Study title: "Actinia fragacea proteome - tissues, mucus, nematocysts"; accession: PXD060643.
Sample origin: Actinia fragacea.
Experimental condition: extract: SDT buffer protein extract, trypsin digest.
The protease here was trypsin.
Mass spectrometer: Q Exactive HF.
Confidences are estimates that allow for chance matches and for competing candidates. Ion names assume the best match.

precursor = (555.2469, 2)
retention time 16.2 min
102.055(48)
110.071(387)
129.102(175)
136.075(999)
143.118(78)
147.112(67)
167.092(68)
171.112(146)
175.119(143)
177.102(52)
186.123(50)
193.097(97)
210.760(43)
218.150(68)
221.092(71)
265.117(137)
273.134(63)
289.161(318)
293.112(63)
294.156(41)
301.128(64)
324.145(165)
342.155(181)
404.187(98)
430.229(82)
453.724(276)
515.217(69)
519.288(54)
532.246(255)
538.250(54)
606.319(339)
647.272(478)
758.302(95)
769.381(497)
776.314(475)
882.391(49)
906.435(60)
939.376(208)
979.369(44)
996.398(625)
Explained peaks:
ion	m/z
y1 +R	175.12
y2 +N	289.16
y3 +D	404.19
y4 +Q	532.25
y5 +D	647.27
y6 +E	776.31
y7 +Y	939.38
y8 +G	996.40
b2 +LG	171.11
y4-NH3	515.22
y6-H2O	758.30
y8-NH3	979.37
a2	143.12
internal GY-CO	193.10
internal GY	221.09
internal YE-CO	265.12
internal YE	293.11
immonium E	102.06
immonium Y	136.08
Candidates:
1) LGYEDQDNR 0.99
Mods: none | Formula: C45H68N14O19 | Monoisotopic mass: 1108.4785 Da | Precursor error: +0.7 ppm | Order not fixed by the main ion series: none